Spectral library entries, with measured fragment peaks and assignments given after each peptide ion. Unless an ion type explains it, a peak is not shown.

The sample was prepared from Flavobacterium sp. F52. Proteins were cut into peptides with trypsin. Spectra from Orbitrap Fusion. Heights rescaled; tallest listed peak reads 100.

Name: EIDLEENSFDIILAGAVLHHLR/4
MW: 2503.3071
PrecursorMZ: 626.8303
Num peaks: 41
288.203 7 y2
313.186 5 int(LAGA)
340.146 14 b3-H2O
342.202 19 int(IDL)
350.133 5 int(SFD)
358.159 30 b3
376.188 5 int(FDI)
388.210 4 int(LHH)
423.255 7 y7++
425.258 21 y3
443.262 9 y8-NH3++
451.768 59 y8++
453.234 14 b4-H2O
455.283 5 int(DIIL)
464.173 8 int(NSFD)
471.240 5 b4
487.287 64 y9++
489.266 5 int(FDII)
543.827 100 y10++
545.295 5 y4-NH3
562.321 52 y4
572.291 5 a5
582.280 7 b5-H2O
600.286 13 b5
600.370 61 y11++
656.911 35 y12++
675.402 39 y5
711.316 11 b6-H2O
714.426 39 y13++
714.926 42 y13++ isotope
729.329 13 b6
774.470 31 y6
787.952 13 y14++
831.473 22 y15++
843.373 5 b7
845.505 12 y7
902.525 47 y8
912.390 20 b8-H2O
930.400 20 b8
973.567 39 y9
1086.640 11 y10
Reliability: firm

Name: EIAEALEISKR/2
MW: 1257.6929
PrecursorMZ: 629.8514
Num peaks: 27
215.140 27 a2
296.160 18 b3-H2O
314.174 10 b3
373.232 7 y6++
390.244 15 y3
408.749 20 y7++
415.220 5 a4
425.202 19 b4-H2O
443.212 23 b4
464.258 6 y8-H2O++
473.274 16 y8++
503.328 50 y4
508.787 36 y9++
514.247 8 b5
565.327 13 y10++
614.355 5 y5-H2O
615.340 5 y5-NH3
620.843 30 precursor-H2O++
621.349 36 precursor-NH3++
627.328 7 b6
632.368 69 y5
745.456 80 y6
816.486 98 y7
938.467 5 b9-H2O
945.534 71 y8
998.572 5 y9-H2O
1016.569 100 y9
Reliability: firm